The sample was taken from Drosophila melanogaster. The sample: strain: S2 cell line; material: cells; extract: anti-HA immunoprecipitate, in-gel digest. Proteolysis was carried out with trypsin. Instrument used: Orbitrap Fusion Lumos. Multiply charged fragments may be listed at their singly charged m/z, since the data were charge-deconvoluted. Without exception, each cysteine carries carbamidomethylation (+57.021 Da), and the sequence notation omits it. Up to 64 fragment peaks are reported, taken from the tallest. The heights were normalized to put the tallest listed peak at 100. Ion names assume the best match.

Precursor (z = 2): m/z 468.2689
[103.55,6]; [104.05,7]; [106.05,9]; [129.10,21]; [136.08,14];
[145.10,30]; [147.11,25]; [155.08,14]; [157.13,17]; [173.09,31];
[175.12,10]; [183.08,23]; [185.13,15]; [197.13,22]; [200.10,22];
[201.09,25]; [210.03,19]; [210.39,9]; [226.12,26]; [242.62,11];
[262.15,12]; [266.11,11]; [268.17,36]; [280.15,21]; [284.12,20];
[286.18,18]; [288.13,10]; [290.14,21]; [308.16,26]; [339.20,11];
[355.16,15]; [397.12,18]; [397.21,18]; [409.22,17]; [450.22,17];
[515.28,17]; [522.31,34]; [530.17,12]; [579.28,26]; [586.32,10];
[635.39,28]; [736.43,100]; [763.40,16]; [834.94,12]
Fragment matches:
y1 175.12
b2-NH3 183.08
b2 200.10
y2 262.15
b3-NH3 284.12
b4-NH3 397.21
y3 409.22
y4 522.31
y5 635.39
y6 736.43
Possible peptides:
  AQTLLFSR (confident)
Mods: none
Mass error: -0.4 ppm
Explained intensity: 32%
Cleavages seen: 6 of 7
Observed mass: 934.523 Da
Order not fixed by the main ion series: A1-Q2